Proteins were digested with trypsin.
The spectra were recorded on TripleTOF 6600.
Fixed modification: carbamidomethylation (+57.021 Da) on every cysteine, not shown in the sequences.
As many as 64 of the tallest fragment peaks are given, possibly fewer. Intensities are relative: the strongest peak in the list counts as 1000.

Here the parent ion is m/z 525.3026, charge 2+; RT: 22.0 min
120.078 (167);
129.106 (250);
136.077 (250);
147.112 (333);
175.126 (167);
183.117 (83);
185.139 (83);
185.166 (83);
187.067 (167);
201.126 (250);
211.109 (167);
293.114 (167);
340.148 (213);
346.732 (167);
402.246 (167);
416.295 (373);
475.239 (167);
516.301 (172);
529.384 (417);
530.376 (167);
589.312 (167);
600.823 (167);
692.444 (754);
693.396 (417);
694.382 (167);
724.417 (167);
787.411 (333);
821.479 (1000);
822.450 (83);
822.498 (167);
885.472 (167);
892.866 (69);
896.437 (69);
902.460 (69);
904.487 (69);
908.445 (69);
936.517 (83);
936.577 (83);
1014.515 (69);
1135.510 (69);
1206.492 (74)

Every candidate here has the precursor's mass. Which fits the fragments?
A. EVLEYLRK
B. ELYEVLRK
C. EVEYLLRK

Answer: C

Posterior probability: 98%
Annotation: y(1) at 147.11 | y(3) at 416.30 | y(4) at 529.38 | y(5) at 692.44 | y(5)^2 at 346.73 | y(6) at 821.48 | y(6)-H2O^2 at 402.25 | b(2)-H2O at 211.11 | b(3)-H2O at 340.15 | b(7)-H2O at 885.47 | a(2) at 201.13 | parent-H2O^2 at 516.30 | internal-EY at 293.11 | Y immonium at 136.08